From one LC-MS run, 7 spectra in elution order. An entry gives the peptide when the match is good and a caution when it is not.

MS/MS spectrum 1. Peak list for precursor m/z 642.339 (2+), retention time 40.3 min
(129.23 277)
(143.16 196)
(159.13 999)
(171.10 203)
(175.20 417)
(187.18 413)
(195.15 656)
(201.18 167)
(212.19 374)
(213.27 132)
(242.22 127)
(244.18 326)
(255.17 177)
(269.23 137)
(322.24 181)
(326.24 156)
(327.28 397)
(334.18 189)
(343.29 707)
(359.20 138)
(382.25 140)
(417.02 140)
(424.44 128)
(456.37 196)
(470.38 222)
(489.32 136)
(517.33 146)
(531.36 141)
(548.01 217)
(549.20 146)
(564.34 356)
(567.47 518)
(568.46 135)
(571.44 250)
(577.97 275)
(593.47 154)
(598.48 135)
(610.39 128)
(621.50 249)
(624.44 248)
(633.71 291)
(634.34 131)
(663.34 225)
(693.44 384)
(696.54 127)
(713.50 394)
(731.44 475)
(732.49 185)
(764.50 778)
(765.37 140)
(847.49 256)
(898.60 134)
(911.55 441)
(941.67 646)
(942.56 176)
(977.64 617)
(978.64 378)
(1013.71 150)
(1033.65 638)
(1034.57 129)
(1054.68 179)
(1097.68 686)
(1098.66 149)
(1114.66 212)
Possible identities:
#1 ERVNVDLDAPR, very strong, 99%
Organism: Deinococcus radiodurans
Fragment ions:
(129.23 277) "none"
(143.16 196) "none"
(159.13 999) "none"
(171.10 203) "none"
(175.20 417) "y1"
(187.18 413) "none"
(195.15 656) "none"
(201.18 167) "none"
(212.19 374) "none"
(213.27 132) "none"
(242.22 127) "none"
(244.18 326) "none"
(255.17 177) "none"
(269.23 137) "b2-NH3"
(322.24 181) "none"
(326.24 156) "y3-NH3"
(327.28 397) "none"
(334.18 189) "none"
(343.29 707) "y3"
(359.20 138) "none"
(382.25 140) "none"
(417.02 140) "none"
(424.44 128) "none"
(456.37 196) "none"
(470.38 222) "none"
(489.32 136) "none"
(517.33 146) "none"
(531.36 141) "none"
(548.01 217) "none"
(549.20 146) "none"
(564.34 356) "none"
(567.47 518) "none"
(568.46 135) "none"
(571.44 250) "y5"
(577.97 275) "y10(2+)"
(593.47 154) "none"
(598.48 135) "b5"
(610.39 128) "none"
(621.50 249) "none"
(624.44 248) "none"
(633.71 291) "p-H2O(2+)"
(634.34 131) "none"
(663.34 225) "none"
(693.44 384) "none"
(696.54 127) "none"
(713.50 394) "b6"
(731.44 475) "none"
(732.49 185) "none"
(764.50 778) "none"
(765.37 140) "none"
(847.49 256) "none"
(898.60 134) "none"
(911.55 441) "none"
(941.67 646) "b8"
(942.56 176) "b8 13C"
(977.64 617) "none"
(978.64 378) "none"
(1013.71 150) "none"
(1033.65 638) "none"
(1034.57 129) "none"
(1054.68 179) "none"
(1097.68 686) "none"
(1098.66 149) "none"
(1114.66 212) "none"

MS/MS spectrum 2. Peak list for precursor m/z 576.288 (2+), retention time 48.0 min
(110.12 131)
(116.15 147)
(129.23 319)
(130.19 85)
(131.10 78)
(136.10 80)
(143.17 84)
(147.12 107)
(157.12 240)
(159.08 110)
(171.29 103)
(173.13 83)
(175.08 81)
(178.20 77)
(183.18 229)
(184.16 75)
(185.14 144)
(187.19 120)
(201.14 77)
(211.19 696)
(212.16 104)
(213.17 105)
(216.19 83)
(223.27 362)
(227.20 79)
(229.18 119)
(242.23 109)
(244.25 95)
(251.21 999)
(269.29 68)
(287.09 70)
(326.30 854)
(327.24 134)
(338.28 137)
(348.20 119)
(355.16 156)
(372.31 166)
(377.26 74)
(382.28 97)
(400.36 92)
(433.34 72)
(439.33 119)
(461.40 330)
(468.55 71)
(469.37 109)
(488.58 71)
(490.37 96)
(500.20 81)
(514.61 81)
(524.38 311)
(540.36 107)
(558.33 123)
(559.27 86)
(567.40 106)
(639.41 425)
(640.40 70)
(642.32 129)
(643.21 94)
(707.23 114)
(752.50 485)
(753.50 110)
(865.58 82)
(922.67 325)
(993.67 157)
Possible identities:
#1 ASAGLIDGEYR, very strong, 99%
Organism: Deinococcus radiodurans
Fragment ions:
(110.12 131) "none"
(116.15 147) "none"
(129.23 319) "none"
(130.19 85) "none"
(131.10 78) "none"
(136.10 80) "Imm-Y"
(143.17 84) "none"
(147.12 107) "none"
(157.12 240) "none"
(159.08 110) "b2"
(171.29 103) "none"
(173.13 83) "none"
(175.08 81) "none"
(178.20 77) "none"
(183.18 229) "none"
(184.16 75) "none"
(185.14 144) "none"
(187.19 120) "none"
(201.14 77) "none"
(211.19 696) "none"
(212.16 104) "none"
(213.17 105) "none"
(216.19 83) "none"
(223.27 362) "none"
(227.20 79) "none"
(229.18 119) "none"
(242.23 109) "none"
(244.25 95) "none"
(251.21 999) "none"
(269.29 68) "b4-H2O"
(287.09 70) "none"
(326.30 854) "none"
(327.24 134) "none"
(338.28 137) "y2"
(348.20 119) "none"
(355.16 156) "none"
(372.31 166) "a5"
(377.26 74) "none"
(382.28 97) "b5-H2O"
(400.36 92) "b5"
(433.34 72) "y7(2+)"
(439.33 119) "none"
(461.40 330) "none"
(468.55 71) "none"
(469.37 109) "none"
(488.58 71) "y9-H2O(2+)"
(490.37 96) "none"
(500.20 81) "none"
(514.61 81) "none"
(524.38 311) "y4"
(540.36 107) "none"
(558.33 123) "none"
(559.27 86) "none"
(567.40 106) "p-H2O(2+)"
(639.41 425) "y5"
(640.40 70) "y5 13C"
(642.32 129) "none"
(643.21 94) "none"
(707.23 114) "none"
(752.50 485) "y6"
(753.50 110) "y6 13C"
(865.58 82) "y7"
(922.67 325) "y8"
(993.67 157) "y9"

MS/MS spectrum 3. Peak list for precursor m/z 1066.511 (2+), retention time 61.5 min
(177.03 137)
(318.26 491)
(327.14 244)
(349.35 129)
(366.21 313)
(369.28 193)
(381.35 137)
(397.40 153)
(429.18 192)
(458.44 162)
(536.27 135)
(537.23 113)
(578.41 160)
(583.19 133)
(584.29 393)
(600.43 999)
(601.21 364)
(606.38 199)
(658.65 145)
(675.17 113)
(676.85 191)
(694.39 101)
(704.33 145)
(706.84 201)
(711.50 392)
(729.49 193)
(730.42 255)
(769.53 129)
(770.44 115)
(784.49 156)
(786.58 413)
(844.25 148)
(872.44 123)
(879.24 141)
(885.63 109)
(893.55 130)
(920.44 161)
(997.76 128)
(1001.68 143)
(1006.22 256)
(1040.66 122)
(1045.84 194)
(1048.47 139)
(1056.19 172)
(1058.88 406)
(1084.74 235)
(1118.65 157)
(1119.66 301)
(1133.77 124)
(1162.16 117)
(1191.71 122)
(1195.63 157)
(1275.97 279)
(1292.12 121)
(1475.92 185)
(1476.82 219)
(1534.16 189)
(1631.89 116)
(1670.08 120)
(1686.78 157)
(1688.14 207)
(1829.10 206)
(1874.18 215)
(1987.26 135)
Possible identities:
#1 KLNEGDEVEFEIEPGQNGK, strong, 90%
Organism: Deinococcus radiodurans
Fragment ions:
(177.03 137) "none"
(318.26 491) "y3"
(327.14 244) "none"
(349.35 129) "none"
(366.21 313) "none"
(369.28 193) "none"
(381.35 137) "none"
(397.40 153) "none"
(429.18 192) "none"
(458.44 162) "none"
(536.27 135) "none"
(537.23 113) "none"
(578.41 160) "none"
(583.19 133) "none"
(584.29 393) "none"
(600.43 999) "y6"
(601.21 364) "none"
(606.38 199) "none"
(658.65 145) "none"
(675.17 113) "none"
(676.85 191) "none"
(694.39 101) "none"
(704.33 145) "none"
(706.84 201) "none"
(711.50 392) "y7-H2O"
(729.49 193) "y7"
(730.42 255) "none"
(769.53 129) "b7-NH3"
(770.44 115) "none"
(784.49 156) "none"
(786.58 413) "b7"
(844.25 148) "b15(2+)"
(872.44 123) "none"
(879.24 141) "none"
(885.63 109) "b8"
(893.55 130) "none"
(920.44 161) "none"
(997.76 128) "none"
(1001.68 143) "none"
(1006.22 256) "none"
(1040.66 122) "none"
(1045.84 194) "none"
(1048.47 139) "none"
(1056.19 172) "none"
(1058.88 406) "none"
(1084.74 235) "none"
(1118.65 157) "y10"
(1119.66 301) "none"
(1133.77 124) "none"
(1162.16 117) "none"
(1191.71 122) "none"
(1195.63 157) "none"
(1275.97 279) "none"
(1292.12 121) "none"
(1475.92 185) "y13"
(1476.82 219) "none"
(1534.16 189) "none"
(1631.89 116) "none"
(1670.08 120) "none"
(1686.78 157) "b15"
(1688.14 207) "none"
(1829.10 206) "none"
(1874.18 215) "none"
(1987.26 135) "none"

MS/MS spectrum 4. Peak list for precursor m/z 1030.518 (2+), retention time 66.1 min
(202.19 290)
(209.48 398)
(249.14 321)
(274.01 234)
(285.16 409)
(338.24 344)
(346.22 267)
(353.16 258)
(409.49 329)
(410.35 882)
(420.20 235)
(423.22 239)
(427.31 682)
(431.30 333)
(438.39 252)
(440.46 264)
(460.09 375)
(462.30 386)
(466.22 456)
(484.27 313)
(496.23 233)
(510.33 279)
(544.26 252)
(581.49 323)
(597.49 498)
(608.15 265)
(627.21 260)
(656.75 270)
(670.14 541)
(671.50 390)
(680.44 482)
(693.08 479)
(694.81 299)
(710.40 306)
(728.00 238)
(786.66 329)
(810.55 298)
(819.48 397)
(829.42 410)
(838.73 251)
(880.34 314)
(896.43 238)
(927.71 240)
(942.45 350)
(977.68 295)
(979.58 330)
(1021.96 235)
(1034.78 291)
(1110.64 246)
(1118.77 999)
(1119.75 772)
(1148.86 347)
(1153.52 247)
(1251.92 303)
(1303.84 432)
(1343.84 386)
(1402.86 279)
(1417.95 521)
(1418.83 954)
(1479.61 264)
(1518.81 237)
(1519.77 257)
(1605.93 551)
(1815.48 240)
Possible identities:
#1 LGQGVSTPSDPNGNVDIYVK, strong, 90%
Organism: Deinococcus radiodurans
Fragment ions:
(202.19 290) "none"
(209.48 398) "none"
(249.14 321) "none"
(274.01 234) "none"
(285.16 409) "none"
(338.24 344) "b4-H2O"
(346.22 267) "none"
(353.16 258) "none"
(409.49 329) "y3"
(410.35 882) "none"
(420.20 235) "none"
(423.22 239) "none"
(427.31 682) "none"
(431.30 333) "none"
(438.39 252) "b5-NH3"
(440.46 264) "none"
(460.09 375) "none"
(462.30 386) "none"
(466.22 456) "none"
(484.27 313) "none"
(496.23 233) "none"
(510.33 279) "none"
(544.26 252) "none"
(581.49 323) "none"
(597.49 498) "none"
(608.15 265) "none"
(627.21 260) "none"
(656.75 270) "none"
(670.14 541) "none"
(671.50 390) "none"
(680.44 482) "none"
(693.08 479) "none"
(694.81 299) "none"
(710.40 306) "none"
(728.00 238) "none"
(786.66 329) "none"
(810.55 298) "b9-NH3"
(819.48 397) "none"
(829.42 410) "none"
(838.73 251) "none"
(880.34 314) "none"
(896.43 238) "none"
(927.71 240) "none"
(942.45 350) "b10"
(977.68 295) "none"
(979.58 330) "none"
(1021.96 235) "none"
(1034.78 291) "none"
(1110.64 246) "none"
(1118.77 999) "y10"
(1119.75 772) "y10 13C"
(1148.86 347) "none"
(1153.52 247) "b12"
(1251.92 303) "none"
(1303.84 432) "none"
(1343.84 386) "none"
(1402.86 279) "none"
(1417.95 521) "y13"
(1418.83 954) "none"
(1479.61 264) "none"
(1518.81 237) "y14"
(1519.77 257) "y14 13C"
(1605.93 551) "y15"
(1815.48 240) "none"

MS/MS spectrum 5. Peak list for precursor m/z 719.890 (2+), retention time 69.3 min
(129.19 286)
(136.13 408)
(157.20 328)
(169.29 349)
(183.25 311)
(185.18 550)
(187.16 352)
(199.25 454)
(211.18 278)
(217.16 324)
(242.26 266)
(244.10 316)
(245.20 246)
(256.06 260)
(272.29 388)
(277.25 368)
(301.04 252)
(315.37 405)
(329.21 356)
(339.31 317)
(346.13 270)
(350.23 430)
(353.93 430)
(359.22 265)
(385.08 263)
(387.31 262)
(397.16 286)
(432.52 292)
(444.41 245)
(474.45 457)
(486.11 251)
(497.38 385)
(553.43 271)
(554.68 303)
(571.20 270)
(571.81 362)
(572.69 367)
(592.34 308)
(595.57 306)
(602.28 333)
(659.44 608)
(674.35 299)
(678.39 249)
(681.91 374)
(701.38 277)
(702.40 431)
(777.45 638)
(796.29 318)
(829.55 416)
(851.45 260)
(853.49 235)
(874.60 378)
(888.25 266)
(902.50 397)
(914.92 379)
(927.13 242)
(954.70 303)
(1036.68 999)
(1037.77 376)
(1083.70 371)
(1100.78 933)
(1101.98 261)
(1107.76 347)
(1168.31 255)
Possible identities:
#1 LGPAPEVM(ox)LSGVPR, weak, 60%
Fragment ions:
(129.19 286) "none"
(136.13 408) "none"
(157.20 328) "y1-H2O"
(169.29 349) "none"
(183.25 311) "none"
(185.18 550) "none"
(187.16 352) "none"
(199.25 454) "none"
(211.18 278) "none"
(217.16 324) "none"
(242.26 266) "none"
(244.10 316) "none"
(245.20 246) "none"
(256.06 260) "none"
(272.29 388) "y2"
(277.25 368) "none"
(301.04 252) "none"
(315.37 405) "none"
(329.21 356) "none"
(339.31 317) "b4"
(346.13 270) "none"
(350.23 430) "none"
(353.93 430) "none"
(359.22 265) "none"
(385.08 263) "none"
(387.31 262) "none"
(397.16 286) "none"
(432.52 292) "none"
(444.41 245) "none"
(474.45 457) "none"
(486.11 251) "none"
(497.38 385) "none"
(553.43 271) "none"
(554.68 303) "none"
(571.20 270) "none"
(571.81 362) "none"
(572.69 367) "none"
(592.34 308) "none"
(595.57 306) "none"
(602.28 333) "none"
(659.44 608) "none"
(674.35 299) "none"
(678.39 249) "none"
(681.91 374) "none"
(701.38 277) "none"
(702.40 431) "none"
(777.45 638) "none"
(796.29 318) "none"
(829.55 416) "none"
(851.45 260) "none"
(853.49 235) "none"
(874.60 378) "y8"
(888.25 266) "none"
(902.50 397) "none"
(914.92 379) "none"
(927.13 242) "none"
(954.70 303) "none"
(1036.68 999) "none"
(1037.77 376) "none"
(1083.70 371) "none"
(1100.78 933) "y10"
(1101.98 261) "y10 13C"
(1107.76 347) "none"
(1168.31 255) "none"

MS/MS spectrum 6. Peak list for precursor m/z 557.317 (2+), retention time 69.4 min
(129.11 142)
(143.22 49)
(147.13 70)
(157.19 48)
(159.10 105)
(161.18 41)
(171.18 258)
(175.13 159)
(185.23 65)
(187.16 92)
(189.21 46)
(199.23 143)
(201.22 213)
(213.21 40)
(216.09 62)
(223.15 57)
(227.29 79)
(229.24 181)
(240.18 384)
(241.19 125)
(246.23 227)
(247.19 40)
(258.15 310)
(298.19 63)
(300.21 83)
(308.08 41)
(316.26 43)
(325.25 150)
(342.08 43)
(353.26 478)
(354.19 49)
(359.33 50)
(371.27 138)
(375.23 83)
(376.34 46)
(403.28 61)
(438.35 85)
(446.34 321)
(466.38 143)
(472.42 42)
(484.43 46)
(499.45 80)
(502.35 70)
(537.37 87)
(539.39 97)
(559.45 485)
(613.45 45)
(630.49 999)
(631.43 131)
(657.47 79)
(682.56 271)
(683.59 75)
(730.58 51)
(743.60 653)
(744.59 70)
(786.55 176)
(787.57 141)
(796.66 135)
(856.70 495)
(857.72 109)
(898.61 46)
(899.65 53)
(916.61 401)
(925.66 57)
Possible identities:
#1 EQLLALAEAR, very strong, 99%
Organism: Deinococcus radiodurans
Fragment ions:
(129.11 142) "none"
(143.22 49) "none"
(147.13 70) "none"
(157.19 48) "y1-H2O"
(159.10 105) "none"
(161.18 41) "none"
(171.18 258) "none"
(175.13 159) "y1"
(185.23 65) "none"
(187.16 92) "none"
(189.21 46) "none"
(199.23 143) "none"
(201.22 213) "none"
(213.21 40) "none"
(216.09 62) "none"
(223.15 57) "none"
(227.29 79) "none"
(229.24 181) "y2-NH3"
(240.18 384) "b2-H2O"
(241.19 125) "none"
(246.23 227) "y2"
(247.19 40) "none"
(258.15 310) "b2"
(298.19 63) "none"
(300.21 83) "none"
(308.08 41) "none"
(316.26 43) "none"
(325.25 150) "none"
(342.08 43) "none"
(353.26 478) "b3-H2O"
(354.19 49) "none"
(359.33 50) "none"
(371.27 138) "b3"
(375.23 83) "y3"
(376.34 46) "none"
(403.28 61) "none"
(438.35 85) "none"
(446.34 321) "y4"
(466.38 143) "b4-H2O"
(472.42 42) "none"
(484.43 46) "b4"
(499.45 80) "none"
(502.35 70) "none"
(537.37 87) "b5-H2O"
(539.39 97) "none"
(559.45 485) "y5"
(613.45 45) "y6-NH3"
(630.49 999) "y6"
(631.43 131) "y6 13C"
(657.47 79) "none"
(682.56 271) "none"
(683.59 75) "none"
(730.58 51) "none"
(743.60 653) "y7"
(744.59 70) "y7 13C"
(786.55 176) "none"
(787.57 141) "none"
(796.66 135) "none"
(856.70 495) "y8"
(857.72 109) "y8 13C"
(898.61 46) "none"
(899.65 53) "none"
(916.61 401) "none"
(925.66 57) "none"

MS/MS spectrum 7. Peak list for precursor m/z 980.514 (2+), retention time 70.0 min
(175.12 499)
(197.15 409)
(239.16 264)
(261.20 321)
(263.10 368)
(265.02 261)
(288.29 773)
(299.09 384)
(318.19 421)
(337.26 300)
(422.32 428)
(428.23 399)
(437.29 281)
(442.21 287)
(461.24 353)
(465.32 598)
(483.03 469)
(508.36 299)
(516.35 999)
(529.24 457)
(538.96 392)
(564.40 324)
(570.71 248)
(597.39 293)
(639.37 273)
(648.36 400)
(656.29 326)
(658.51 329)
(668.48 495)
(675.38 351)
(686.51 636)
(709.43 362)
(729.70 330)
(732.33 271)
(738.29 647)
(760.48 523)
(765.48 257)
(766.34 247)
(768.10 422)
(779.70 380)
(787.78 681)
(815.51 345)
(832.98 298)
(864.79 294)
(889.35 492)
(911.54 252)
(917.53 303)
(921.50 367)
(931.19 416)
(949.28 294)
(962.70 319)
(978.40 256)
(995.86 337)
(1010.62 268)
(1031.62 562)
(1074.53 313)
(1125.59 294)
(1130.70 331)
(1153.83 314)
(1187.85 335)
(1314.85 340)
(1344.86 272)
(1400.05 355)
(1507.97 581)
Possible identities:
#1 VPVGTYGVIEQGPVM(ox)VGNK, strong, 90%
Organism: Deinococcus radiodurans
Fragment ions:
(175.12 499) "none"
(197.15 409) "b2"
(239.16 264) "none"
(261.20 321) "y2"
(263.10 368) "none"
(265.02 261) "none"
(288.29 773) "none"
(299.09 384) "none"
(318.19 421) "y3"
(337.26 300) "none"
(422.32 428) "none"
(428.23 399) "none"
(437.29 281) "b5-NH3"
(442.21 287) "none"
(461.24 353) "none"
(465.32 598) "none"
(483.03 469) "none"
(508.36 299) "none"
(516.35 999) "none"
(529.24 457) "none"
(538.96 392) "none"
(564.40 324) "y5"
(570.71 248) "none"
(597.39 293) "none"
(639.37 273) "none"
(648.36 400) "none"
(656.29 326) "b7-H2O"
(658.51 329) "none"
(668.48 495) "none"
(675.38 351) "none"
(686.51 636) "none"
(709.43 362) "none"
(729.70 330) "none"
(732.33 271) "none"
(738.29 647) "none"
(760.48 523) "y7"
(765.48 257) "none"
(766.34 247) "none"
(768.10 422) "none"
(779.70 380) "none"
(787.78 681) "none"
(815.51 345) "none"
(832.98 298) "y16(2+)"
(864.79 294) "none"
(889.35 492) "none"
(911.54 252) "none"
(917.53 303) "none"
(921.50 367) "none"
(931.19 416) "y18(2+)"
(949.28 294) "none"
(962.70 319) "none"
(978.40 256) "none"
(995.86 337) "none"
(1010.62 268) "none"
(1031.62 562) "none"
(1074.53 313) "y10"
(1125.59 294) "b11-H2O"
(1130.70 331) "none"
(1153.83 314) "none"
(1187.85 335) "y11"
(1314.85 340) "none"
(1344.86 272) "none"
(1400.05 355) "none"
(1507.97 581) "none"

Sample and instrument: Proteins were proteolysed with trypsin. The fragmentation method was HCD. Fragment m/z values are accurate only to about 0.5.